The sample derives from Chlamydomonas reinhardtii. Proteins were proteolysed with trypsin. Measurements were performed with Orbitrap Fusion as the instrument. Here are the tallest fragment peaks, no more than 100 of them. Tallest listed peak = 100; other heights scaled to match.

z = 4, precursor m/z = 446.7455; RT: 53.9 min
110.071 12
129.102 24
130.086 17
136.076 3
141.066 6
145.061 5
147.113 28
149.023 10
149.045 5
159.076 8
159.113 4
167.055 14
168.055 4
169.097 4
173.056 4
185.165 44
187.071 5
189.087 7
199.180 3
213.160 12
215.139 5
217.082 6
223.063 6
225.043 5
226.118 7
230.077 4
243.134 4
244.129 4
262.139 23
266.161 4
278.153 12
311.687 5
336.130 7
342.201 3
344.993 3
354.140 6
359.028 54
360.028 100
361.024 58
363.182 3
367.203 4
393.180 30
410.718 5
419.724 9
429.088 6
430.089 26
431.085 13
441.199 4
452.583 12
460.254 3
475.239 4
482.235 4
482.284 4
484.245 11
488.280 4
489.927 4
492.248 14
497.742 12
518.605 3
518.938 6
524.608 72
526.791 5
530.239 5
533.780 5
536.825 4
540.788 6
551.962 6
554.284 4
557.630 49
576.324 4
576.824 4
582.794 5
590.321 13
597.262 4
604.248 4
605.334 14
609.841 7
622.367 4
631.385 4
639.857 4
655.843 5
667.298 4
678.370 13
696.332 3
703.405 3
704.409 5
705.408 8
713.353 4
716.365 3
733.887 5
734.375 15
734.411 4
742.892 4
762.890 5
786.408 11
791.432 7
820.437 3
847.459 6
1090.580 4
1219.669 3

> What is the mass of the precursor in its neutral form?
1782.953 Da, found by subtracting 1.00728 from the m/z and multiplying the difference by 4.

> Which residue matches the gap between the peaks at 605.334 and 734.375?
It works out to 129.041, which fits glutamate (E) (residue mass 129.043).

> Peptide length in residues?
15 residues.

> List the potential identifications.
LVSEHKDKLELVMDK (confident)

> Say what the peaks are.
110.071,immonium H
129.102,y1-H2O
130.086,y1-NH3
147.113,y1
185.165,a2
213.160,b2
244.129,y2-H2O
262.139,y2
336.130,int(SEH-H2O)
342.201,int(ELV)
354.140,int(SEH)
393.180,y3
452.583,y11+++
460.254,b8-H2O++
482.235,int(SEHK)
488.280,y8++
492.248,y4
524.608,y13+++
557.630,y14+++
590.321,b10++
605.334,y5
609.841,y10++
678.370,y11++
716.365,y6-H2O
733.887,y12-H2O++
734.375,y6
742.892,y12++
786.408,y13++
847.459,y7
1090.580,y9